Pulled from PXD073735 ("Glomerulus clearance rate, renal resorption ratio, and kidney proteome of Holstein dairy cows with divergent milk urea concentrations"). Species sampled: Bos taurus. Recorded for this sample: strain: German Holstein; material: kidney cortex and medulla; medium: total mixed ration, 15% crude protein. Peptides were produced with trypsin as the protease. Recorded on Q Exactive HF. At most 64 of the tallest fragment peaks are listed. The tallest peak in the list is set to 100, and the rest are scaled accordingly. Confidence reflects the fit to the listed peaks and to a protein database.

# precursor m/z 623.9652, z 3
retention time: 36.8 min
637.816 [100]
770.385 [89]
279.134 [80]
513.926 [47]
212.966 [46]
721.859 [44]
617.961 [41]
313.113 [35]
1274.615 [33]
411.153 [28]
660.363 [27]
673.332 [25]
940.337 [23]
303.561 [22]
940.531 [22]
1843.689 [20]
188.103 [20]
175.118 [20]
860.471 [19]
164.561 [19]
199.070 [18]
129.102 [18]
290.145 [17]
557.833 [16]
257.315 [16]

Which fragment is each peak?
y1 175.12 | y2 290.15 | y5 660.36 | y7 860.47 | y11 1274.62 | y11²⁺ 637.82 | y12²⁺ 673.33 | y13²⁺ 721.86 | y14²⁺ 770.39 | y14³⁺ 513.93 | b2-NH3 199.07 | b3-H2O 313.11 | b4-NH3 411.15 | a2 188.10 | parent-H2O³⁺ 617.96

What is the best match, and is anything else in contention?
1. QSDPPAPSDDSIKIEDR: secure